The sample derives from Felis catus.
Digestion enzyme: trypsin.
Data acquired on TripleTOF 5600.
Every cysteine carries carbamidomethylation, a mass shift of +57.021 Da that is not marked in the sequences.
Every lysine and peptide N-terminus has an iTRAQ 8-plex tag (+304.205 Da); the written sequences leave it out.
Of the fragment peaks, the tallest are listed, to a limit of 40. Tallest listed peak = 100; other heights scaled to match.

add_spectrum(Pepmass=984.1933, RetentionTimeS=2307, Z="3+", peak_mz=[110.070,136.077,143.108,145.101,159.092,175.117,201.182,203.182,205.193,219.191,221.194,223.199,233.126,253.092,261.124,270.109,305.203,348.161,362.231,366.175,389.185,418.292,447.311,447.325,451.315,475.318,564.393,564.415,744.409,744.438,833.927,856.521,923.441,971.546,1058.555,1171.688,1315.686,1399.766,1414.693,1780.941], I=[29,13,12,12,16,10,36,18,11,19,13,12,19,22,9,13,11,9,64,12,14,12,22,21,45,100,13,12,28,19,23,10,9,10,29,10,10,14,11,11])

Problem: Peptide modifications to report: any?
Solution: Nope.

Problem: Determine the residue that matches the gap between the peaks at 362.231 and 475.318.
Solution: Gap: 113.087 | Match: leucine or isoleucine (L/I) | Residue mass: 113.084

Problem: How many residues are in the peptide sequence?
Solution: 21 residues in total.

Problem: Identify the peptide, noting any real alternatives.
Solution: GLPGDVTNQEVHDLLSDYELK
Confidence: 0.99

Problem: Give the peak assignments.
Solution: 475.32 -> b2; 362.23 -> b1; 451.32 -> y1; 110.07 -> immonium H; 1058.56 -> y6; 744.41 -> b5; 833.93 -> b13++; 253.09 -> int. HD; 447.33 -> a2; 1399.77 -> y9; 136.08 -> immonium Y; 564.39 -> y2; 270.11 -> int. PGD; 366.18 -> int. EVH; 856.52 -> y4; 1315.69 -> b10; 971.55 -> y5

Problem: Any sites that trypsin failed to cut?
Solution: None.

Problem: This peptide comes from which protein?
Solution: RRM domain-containing protein (A0ABI7ZB41), residues 82 to 102; it is shared, with other genes numbering 2.